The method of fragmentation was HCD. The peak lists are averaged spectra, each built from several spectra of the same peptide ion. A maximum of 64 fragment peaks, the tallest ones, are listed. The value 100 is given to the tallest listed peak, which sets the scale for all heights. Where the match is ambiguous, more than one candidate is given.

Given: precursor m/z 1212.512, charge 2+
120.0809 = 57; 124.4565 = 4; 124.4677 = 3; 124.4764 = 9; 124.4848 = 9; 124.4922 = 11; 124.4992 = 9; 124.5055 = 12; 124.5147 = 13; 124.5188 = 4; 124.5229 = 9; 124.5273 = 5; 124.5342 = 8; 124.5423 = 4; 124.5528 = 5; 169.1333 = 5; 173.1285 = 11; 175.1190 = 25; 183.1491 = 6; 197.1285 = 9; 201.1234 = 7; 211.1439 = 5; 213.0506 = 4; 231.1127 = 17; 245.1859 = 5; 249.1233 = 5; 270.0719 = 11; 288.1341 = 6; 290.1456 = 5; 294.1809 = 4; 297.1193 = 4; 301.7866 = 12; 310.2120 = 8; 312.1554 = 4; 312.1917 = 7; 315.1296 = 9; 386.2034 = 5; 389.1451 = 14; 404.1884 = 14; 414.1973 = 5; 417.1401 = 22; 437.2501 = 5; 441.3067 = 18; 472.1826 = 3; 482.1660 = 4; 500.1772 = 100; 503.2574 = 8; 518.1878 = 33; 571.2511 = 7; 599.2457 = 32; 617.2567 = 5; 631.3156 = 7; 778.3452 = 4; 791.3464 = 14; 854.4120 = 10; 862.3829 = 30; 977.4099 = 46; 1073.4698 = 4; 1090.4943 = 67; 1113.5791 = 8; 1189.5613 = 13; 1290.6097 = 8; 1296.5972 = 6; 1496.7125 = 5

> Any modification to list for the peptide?
Yep: phosphorylation on T1 and carbamidomethylation on C15.

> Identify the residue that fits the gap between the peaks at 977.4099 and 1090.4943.
Delta = 113.0844; match: leucine or isoleucine (L/I) (residue mass 113.0841).

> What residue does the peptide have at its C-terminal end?
Arginine, R.

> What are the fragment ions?
120.08	immonium F
175.12	y1
290.15	y2
404.19	y3
503.26	y4
631.32	y5
791.35	y6
862.38	y7
977.41	y8
1073.47	y9-17
1090.49	y9
1189.56	y10
1290.61	y11

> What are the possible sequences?
T[Phospho]EFDKDNGFTVLDAC[Carbamidomethyl]QVNDR - confident, 98%